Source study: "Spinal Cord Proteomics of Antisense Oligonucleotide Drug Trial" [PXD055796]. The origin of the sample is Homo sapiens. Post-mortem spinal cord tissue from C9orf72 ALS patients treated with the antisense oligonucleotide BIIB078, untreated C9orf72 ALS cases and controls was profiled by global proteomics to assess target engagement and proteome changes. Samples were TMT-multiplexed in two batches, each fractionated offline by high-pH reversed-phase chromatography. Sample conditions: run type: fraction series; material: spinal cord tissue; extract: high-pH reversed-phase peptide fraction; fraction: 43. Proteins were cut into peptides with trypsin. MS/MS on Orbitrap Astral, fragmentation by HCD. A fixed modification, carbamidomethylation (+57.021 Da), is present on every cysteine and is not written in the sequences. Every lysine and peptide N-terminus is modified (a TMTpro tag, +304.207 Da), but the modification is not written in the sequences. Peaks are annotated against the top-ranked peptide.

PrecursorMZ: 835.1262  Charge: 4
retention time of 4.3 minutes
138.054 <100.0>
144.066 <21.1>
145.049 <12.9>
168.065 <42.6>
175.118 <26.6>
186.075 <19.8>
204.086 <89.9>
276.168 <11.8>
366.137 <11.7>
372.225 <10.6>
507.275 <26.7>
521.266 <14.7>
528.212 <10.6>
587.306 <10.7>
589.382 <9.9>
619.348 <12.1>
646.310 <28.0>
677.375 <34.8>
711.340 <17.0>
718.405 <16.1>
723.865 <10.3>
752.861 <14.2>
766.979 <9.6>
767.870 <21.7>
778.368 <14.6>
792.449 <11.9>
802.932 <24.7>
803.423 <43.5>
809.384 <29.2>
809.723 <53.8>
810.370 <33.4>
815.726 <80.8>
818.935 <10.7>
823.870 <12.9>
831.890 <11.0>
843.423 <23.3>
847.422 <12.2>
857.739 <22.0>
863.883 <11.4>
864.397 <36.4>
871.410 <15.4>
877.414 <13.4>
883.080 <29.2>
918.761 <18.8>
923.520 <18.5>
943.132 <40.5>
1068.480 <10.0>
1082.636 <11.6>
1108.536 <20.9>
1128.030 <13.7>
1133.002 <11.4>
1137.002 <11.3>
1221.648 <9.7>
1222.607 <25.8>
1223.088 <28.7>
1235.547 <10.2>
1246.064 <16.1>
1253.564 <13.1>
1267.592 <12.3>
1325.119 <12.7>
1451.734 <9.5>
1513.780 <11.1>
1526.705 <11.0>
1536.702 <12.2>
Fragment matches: [(138.05, "HexNAc fragment oxonium"), (144.07, "HexNAc fragment oxonium"), (168.07, "HexNAc-2H2O oxonium"), (175.12, "y1"), (186.08, "HexNAc-H2O oxonium"), (204.09, "HexNAc oxonium"), (276.17, "y2"), (366.14, "HexHexNAc oxonium"), (372.23, "y3-NH3"), (507.28, "b2"), (521.27, "b8-H2O²⁺"), (587.31, "b9²⁺"), (619.35, "y5"), (677.38, "b4"), (718.41, "y6"), (831.89, "y14-H2O²⁺"), (863.88, "b13²⁺"), (883.08, "Y1³⁺"), (1108.54, "y9"), (1222.61, "Y0²⁺"), (1253.56, "y10-H2O"), (1526.71, "y13-NH3")]
Top hit: SDAVSHTGN[+892.3172]YTCEVTELTR with an M+1 precursor 90%
Chemical formula: C129[13C]7H219N29[15N]2O63S
Share of listed intensity explained: 41%
Protein's organism: Homo sapiens
Order not fixed by the main ion series: S1-D2, A3-V4, S5-N9, T11-E13, T15-L17